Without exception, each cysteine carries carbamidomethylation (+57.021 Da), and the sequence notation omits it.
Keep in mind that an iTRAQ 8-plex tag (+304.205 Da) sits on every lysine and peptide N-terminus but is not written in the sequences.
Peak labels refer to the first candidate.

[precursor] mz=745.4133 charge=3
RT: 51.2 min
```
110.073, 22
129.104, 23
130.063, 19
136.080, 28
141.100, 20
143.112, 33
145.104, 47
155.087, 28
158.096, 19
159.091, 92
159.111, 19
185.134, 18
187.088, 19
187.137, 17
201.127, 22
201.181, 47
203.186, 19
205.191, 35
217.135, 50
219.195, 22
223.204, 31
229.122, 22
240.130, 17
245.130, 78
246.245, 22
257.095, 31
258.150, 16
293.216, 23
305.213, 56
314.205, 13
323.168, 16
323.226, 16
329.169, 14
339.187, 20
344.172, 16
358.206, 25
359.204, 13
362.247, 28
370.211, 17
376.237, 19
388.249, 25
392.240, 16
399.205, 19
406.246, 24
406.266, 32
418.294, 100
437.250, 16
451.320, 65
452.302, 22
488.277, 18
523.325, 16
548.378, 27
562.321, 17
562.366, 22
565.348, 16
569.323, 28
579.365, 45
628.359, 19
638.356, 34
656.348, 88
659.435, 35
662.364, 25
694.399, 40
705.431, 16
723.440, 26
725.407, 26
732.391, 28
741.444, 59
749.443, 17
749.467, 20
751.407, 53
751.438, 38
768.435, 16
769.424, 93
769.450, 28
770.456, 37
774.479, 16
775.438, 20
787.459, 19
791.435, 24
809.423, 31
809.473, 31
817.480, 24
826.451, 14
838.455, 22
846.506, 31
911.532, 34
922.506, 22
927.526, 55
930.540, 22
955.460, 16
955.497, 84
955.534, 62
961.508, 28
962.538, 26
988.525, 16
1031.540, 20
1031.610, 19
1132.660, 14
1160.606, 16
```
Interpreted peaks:
451.320,y1
579.365,y2
694.399,y3
809.423,y4
922.506,y5
406.266,b1
569.323,b2
656.348,b3
769.450,b4
955.534,b5
339.187,y3-NH3²⁺
791.435,y4-H2O
638.356,b3-H2O
751.438,b4-H2O
628.359,a3
741.444,a4
927.526,a5
159.091,immonium W
305.213,tag ion
Top candidate: TYSLWPFLLDDQK (firm, 99%)
Modified residues: only the fixed ones
Formula: C92[13C]14H160N22[15N]2O28
Precursor error: -2.8 ppm
Matched intensity: 28%
Protein match: Myotubularin phosphatase domain-containing protein (MTMR6, A0ABI7ZQK7)
Neutral mass: 2233.218 Da
Order not shown by the fragments: P6-L8

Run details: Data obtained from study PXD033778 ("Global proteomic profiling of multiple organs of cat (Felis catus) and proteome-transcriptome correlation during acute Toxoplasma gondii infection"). Organism(s): Felis catus. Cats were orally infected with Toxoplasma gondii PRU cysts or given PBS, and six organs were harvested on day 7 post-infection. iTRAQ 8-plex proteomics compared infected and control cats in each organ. enzyme=trypsin. The measurements were made on TripleTOF 5600.